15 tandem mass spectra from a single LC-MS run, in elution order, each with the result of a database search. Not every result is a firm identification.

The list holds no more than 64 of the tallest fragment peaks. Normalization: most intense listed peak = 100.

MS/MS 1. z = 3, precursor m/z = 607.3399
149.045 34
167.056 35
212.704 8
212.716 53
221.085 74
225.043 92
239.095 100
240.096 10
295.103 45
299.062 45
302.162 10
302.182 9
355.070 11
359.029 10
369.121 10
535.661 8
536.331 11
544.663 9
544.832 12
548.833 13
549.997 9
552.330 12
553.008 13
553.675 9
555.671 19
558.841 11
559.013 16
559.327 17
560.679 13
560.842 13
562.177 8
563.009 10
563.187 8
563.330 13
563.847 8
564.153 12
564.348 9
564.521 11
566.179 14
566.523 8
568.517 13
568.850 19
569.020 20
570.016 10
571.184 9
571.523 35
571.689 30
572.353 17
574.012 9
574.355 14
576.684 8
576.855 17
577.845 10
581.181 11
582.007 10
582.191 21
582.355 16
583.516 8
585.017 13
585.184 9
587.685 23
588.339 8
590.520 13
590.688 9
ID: unknown

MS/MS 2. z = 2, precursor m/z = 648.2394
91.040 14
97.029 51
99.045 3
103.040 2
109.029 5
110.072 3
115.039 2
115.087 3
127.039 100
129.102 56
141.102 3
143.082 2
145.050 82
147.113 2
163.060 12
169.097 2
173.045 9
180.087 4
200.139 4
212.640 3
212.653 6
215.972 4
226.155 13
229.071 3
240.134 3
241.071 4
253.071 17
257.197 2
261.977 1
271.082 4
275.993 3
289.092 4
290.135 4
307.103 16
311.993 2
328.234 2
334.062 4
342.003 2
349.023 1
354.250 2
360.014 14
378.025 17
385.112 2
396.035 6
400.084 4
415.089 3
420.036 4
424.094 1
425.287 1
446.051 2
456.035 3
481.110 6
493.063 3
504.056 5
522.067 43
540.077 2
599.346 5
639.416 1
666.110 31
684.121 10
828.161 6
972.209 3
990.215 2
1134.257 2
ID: no peptide assigned

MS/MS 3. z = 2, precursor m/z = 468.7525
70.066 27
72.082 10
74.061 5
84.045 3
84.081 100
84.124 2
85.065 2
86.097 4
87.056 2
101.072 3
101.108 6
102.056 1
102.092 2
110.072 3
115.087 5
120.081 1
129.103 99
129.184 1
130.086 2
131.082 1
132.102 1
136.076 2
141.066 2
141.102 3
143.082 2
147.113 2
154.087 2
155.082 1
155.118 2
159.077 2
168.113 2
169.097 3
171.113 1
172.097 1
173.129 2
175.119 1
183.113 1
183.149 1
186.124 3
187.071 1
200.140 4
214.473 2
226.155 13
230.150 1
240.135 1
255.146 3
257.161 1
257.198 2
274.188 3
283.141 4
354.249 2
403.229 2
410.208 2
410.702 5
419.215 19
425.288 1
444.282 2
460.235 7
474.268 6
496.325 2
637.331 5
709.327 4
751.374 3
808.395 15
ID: KGNYAERV - 99%
Bond coverage: 7 of 7
Ions assigned: 274.188 is y2 +RV, 403.229 is y3 +E, 474.268 is y4 +A, 637.331 is y5 +Y, 751.374 is y6 +N, 808.395 is y7 +G, 186.124 is b2 +KG, 410.208 is b7 2+, 257.161 is y2-NH3, 168.113 is b2-H2O, 169.097 is b2-NH3, 283.141 is b3-NH3, 101.108 is a1, 460.235 is prec-NH3 2+, 72.082 is immonium V, 84.045 is immonium E-H2O, 84.081 is immonium K-NH3, 87.056 is immonium N, 102.056 is immonium E, 136.076 is immonium Y

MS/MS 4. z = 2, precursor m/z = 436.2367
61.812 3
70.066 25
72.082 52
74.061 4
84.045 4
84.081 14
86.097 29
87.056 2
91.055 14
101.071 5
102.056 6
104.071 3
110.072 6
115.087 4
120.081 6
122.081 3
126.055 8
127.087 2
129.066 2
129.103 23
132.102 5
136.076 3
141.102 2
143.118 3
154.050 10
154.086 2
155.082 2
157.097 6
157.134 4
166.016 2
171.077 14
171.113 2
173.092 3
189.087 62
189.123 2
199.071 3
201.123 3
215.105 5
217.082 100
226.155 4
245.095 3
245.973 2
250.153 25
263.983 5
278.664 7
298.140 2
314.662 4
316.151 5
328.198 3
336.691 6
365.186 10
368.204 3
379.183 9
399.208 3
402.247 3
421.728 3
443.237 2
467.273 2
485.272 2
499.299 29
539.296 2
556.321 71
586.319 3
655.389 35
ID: unidentified

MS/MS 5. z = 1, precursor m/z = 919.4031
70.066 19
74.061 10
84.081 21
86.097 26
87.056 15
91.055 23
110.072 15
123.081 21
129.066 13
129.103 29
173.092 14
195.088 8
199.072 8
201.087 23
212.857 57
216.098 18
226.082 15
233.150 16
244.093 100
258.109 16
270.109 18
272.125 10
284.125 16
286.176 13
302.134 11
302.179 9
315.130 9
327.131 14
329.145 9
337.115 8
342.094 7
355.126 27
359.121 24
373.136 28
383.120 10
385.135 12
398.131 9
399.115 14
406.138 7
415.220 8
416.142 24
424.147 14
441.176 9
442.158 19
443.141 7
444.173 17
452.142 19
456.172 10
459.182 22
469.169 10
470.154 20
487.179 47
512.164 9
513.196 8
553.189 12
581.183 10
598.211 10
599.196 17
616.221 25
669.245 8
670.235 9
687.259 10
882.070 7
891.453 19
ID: NEDGAEATL - 98%
Bond coverage: 6 of 8
Source protein: Structural maintenance of chromosomes protein 2 (SMC2, O95347)
Ions assigned: 233.150 is y2 +TL, 244.093 is b2 +NE, 359.121 is b3 +D, 416.142 is b4 +G, 487.179 is b5 +A, 616.221 is b6 +E, 687.259 is b7 +A, 286.176 is y3-H2O, 415.220 is y4-H2O, 398.131 is b4-H2O, 399.115 is b4-NH3, 469.169 is b5-H2O, 470.154 is b5-NH3, 598.211 is b6-H2O, 599.196 is b6-NH3, 669.245 is b7-H2O, 670.235 is b7-NH3, 87.056 is a1, 216.098 is a2, 459.182 is a5, 258.109 is int GAE, 272.125 is int AEA, 284.125 is int EAT-H2O, 302.134 is int EAT, 329.145 is int GAEA, 373.136 is int EDGA, 74.061 is immonium T, 86.097 is immonium L/I

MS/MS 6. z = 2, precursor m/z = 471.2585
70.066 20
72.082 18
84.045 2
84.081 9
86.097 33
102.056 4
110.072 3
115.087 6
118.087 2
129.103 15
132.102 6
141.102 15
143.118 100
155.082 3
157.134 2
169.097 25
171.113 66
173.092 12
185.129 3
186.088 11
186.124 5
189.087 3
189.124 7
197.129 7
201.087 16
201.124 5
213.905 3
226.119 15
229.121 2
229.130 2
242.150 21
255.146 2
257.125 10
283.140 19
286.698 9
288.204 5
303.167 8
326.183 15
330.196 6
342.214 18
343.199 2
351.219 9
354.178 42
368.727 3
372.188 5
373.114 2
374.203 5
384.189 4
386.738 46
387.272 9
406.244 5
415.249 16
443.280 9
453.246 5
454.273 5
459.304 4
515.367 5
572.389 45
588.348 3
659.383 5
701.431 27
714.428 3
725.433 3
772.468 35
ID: none found
Several fragments fit a peptide of similar m/z: GLAEGKVRL, 2+, precursor 471.79. Ions: 132.102 is y1, 171.113 is b2, 242.150 is b3, 288.204 is y2, 387.272 is y3, 515.367 is y4, 572.389 is y5, 701.431 is y6, 772.468 is y7

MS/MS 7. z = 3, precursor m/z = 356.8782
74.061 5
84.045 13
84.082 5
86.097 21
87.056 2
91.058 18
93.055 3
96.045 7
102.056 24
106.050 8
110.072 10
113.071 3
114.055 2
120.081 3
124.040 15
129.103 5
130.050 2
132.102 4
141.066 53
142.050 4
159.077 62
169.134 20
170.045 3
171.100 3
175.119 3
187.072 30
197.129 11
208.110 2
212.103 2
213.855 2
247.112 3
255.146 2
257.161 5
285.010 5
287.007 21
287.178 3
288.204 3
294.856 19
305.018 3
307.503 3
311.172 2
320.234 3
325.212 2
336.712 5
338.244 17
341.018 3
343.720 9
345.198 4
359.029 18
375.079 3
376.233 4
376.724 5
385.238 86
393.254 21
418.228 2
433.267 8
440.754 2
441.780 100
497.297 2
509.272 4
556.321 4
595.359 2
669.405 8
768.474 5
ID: GEPVIRERL - 99%
Bond coverage: 6 of 8
Source protein: E3 ubiquitin-protein ligase HUWE1 (HUWE1, Q7Z6Z7)
Ions assigned: 132.102 is y1 +L, 288.204 is y2 +R, 287.178 is y4 2+ +RE, 343.720 is y5 2+ +I, 393.254 is y6 2+ +V, 441.780 is y7 2+ +P, 294.856 is y7 3+, 187.072 is b2 +GE, 556.321 is y4-NH3, 669.405 is y5-NH3, 768.474 is y6-NH3, 433.267 is y7-NH3 2+, 497.297 is y8-H2O 2+, 159.077 is a2, 595.359 is int PVIRE, 84.045 is immonium E-H2O, 86.097 is immonium L/I, 102.056 is immonium E

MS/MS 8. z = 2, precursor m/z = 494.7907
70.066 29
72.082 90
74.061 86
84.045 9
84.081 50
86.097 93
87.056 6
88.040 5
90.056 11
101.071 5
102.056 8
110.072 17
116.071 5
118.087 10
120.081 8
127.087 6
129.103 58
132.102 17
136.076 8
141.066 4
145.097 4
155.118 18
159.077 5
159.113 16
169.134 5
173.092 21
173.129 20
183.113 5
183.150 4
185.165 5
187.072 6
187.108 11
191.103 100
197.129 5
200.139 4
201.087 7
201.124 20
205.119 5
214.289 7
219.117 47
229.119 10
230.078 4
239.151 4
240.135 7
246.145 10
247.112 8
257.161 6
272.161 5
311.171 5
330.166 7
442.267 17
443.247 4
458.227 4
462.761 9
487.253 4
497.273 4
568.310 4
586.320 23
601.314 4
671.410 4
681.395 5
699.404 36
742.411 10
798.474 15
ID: KQTEVLVTA - 98%
Bond coverage: 6 of 8
Source protein: Protein angel homolog 2 (ANGEL2, Q5VTE6)
Ions assigned: 90.056 is y1 +A, 191.103 is y2 +T, 257.161 is b2 +KQ, 487.253 is b4 +TE, 586.320 is b5 +V, 699.404 is b6 +L, 798.474 is b7 +V, 173.092 is y2-H2O, 272.161 is y3-H2O, 239.151 is b2-H2O, 240.135 is b2-NH3, 568.310 is b5-H2O, 681.395 is b6-H2O, 671.410 is a6, 173.129 is int VT-CO, 183.113 is int VT-H2O, 201.124 is int VT, 229.119 is int EV, 330.166 is int TEV, 458.227 is int QTEV, 72.082 is immonium V, 74.061 is immonium T, 84.045 is immonium E-H2O, 84.081 is immonium K-NH3, 86.097 is immonium L/I, 101.071 is immonium Q, 102.056 is immonium E

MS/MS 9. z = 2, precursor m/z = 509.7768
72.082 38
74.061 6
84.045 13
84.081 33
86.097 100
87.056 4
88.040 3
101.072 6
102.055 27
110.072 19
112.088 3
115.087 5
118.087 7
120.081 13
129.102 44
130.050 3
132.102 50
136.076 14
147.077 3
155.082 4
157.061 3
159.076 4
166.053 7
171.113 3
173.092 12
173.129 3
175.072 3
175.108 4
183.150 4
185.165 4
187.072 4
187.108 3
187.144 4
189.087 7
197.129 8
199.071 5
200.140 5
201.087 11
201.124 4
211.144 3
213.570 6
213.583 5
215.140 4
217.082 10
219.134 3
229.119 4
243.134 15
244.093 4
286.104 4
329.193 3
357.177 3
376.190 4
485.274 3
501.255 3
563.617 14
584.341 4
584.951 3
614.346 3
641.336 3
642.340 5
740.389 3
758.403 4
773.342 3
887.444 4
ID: KLDQVSSEI - 50%; or other - 50%
Ions assigned: 132.102 is y1 +I, 485.274 is b4, 584.341 is b5 +V, 758.403 is b7 +SS, 887.444 is b8 +E, 243.134 is y2-H2O, 740.389 is b7-H2O, 501.255 is prec-NH3 2+, 357.177 is int LDQ, 72.082 is immonium V, 84.045 is immonium E-H2O, 84.081 is immonium K-NH3, 86.097 is immonium L/I, 88.040 is immonium D, 101.072 is immonium Q, 102.055 is immonium E

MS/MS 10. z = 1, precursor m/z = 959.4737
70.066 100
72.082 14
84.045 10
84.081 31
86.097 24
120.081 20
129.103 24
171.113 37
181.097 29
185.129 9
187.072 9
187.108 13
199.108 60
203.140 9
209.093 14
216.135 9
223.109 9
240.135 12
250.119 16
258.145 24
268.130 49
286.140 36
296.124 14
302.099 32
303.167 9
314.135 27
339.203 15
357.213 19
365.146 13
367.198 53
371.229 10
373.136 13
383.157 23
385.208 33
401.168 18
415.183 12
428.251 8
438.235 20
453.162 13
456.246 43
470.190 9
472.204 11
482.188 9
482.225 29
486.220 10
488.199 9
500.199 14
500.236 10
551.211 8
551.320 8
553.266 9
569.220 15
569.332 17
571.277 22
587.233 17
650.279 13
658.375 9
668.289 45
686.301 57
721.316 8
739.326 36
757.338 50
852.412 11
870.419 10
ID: GEDPTSVAIA - 95%
Bond coverage: 7 of 9
Source protein: Upstream stimulatory factor 1 (USF1, P22415)
Ions assigned: 203.140 is y2 +IA, 658.375 is y7, 187.072 is b2 +GE, 302.099 is b3 +D, 500.199 is b5 +PT, 587.233 is b6 +S, 686.301 is b7 +V, 757.338 is b8 +A, 870.419 is b9 +I, 185.129 is y2-H2O, 482.188 is b5-H2O, 569.220 is b6-H2O, 668.289 is b7-H2O, 739.326 is b8-H2O, 852.412 is b9-H2O, 472.204 is a5, 240.135 is int SVA-H2O, 258.145 is int SVA, 268.130 is int PTS-H2O, 286.140 is int PTS, 296.124 is int DPT-H2O, 314.135 is int DPT, 371.229 is int SVAI, 385.208 is int PTSV, 401.168 is int DPTS, 456.246 is int PTSVA, 569.332 is int PTSVAI, 70.066 is immonium P, 72.082 is immonium V, 84.045 is immonium E-H2O, 86.097 is immonium L/I

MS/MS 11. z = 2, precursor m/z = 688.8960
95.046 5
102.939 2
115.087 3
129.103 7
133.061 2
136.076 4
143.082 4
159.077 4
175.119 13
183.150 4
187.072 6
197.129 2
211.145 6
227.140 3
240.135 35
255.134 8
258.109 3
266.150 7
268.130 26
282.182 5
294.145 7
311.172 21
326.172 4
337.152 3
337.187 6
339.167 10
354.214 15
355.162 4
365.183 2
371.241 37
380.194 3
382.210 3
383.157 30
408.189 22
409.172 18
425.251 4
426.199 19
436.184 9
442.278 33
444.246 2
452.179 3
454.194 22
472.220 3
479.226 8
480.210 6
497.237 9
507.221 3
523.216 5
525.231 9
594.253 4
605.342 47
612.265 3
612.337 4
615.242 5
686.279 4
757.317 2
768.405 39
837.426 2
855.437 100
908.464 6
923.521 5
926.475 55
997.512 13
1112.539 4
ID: not identified

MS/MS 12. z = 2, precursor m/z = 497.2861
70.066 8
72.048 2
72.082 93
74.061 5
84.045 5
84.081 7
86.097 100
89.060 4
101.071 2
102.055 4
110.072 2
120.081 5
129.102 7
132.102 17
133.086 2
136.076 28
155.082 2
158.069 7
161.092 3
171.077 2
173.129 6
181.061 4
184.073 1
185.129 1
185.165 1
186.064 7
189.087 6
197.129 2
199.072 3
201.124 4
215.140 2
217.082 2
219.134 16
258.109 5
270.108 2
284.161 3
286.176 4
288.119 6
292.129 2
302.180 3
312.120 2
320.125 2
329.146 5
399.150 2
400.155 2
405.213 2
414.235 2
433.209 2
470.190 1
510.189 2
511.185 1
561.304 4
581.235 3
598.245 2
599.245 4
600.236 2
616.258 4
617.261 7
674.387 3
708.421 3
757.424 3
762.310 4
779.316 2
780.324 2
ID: not identified

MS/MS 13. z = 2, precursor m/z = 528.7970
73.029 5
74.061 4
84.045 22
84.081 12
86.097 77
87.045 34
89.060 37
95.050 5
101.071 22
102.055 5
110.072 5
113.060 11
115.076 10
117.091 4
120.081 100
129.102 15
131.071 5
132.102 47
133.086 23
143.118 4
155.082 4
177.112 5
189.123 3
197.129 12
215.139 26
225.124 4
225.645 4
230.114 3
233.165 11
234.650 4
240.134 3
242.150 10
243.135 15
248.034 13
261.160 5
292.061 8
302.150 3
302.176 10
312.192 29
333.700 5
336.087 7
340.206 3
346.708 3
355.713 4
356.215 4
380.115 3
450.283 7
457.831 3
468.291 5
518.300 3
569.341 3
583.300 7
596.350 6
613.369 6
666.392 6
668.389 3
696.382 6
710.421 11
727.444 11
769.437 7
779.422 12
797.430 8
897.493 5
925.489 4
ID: TLPRQNSQL - 90%
Bond coverage: 6 of 8
Source protein: Protein enabled homolog (ENAH, Q8N8S7)
Ions assigned: 132.102 is y1 +L, 215.139 is b2 +TL, 312.192 is b3 +P, 468.291 is b4 +R, 234.650 is b4 2+, 596.350 is b5 +Q, 797.430 is b7 +NS, 925.489 is b8 +Q, 242.150 is y2-H2O, 243.135 is y2-NH3, 197.129 is b2-H2O, 450.283 is b4-H2O, 225.645 is b4-H2O 2+, 779.422 is b7-H2O, 74.061 is a1, 769.437 is a7, 897.493 is a8, 84.045 is immonium Q-NH3, 86.097 is immonium L/I, 101.071 is immonium Q

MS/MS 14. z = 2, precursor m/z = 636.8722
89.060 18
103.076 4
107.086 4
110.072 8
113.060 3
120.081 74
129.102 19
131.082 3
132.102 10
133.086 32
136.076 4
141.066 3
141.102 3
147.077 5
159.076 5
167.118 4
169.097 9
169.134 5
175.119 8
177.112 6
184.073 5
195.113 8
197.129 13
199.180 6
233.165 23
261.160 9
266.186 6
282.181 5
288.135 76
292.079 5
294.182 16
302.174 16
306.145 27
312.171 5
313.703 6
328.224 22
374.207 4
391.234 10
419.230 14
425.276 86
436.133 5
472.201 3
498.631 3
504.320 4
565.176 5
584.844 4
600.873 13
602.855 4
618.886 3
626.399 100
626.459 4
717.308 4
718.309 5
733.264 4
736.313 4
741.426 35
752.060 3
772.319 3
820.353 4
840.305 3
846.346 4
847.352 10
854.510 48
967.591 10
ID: unknown

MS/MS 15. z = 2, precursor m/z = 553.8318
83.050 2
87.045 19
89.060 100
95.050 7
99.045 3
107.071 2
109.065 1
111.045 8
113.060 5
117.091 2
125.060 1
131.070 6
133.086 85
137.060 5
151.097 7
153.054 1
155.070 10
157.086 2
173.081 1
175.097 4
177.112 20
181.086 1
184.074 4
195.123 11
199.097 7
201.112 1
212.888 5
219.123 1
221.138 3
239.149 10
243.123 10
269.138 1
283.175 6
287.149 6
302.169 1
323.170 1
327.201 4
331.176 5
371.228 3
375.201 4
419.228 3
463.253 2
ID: no confident match

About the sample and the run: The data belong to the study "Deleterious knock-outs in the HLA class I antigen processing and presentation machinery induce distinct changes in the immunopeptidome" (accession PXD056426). The sample was prepared from Homo sapiens. HLA-I complexes immunoprecipitated with cross-linked W6/32 antibody from 10^8 cells, C18 desalting, iRT spike-in; Easy-nLC 1200 with 450 mm C18 column, 120 min gradient, Q Exactive HF-X, DDA Top20 and DIA. Experimental condition: strain: HAP1; material: cultured cells; extract: HLA class I immunopeptides (W6/32 immunoprecipitation). The peptides were not produced by a protease digestion step. Ions fragmented via HCD.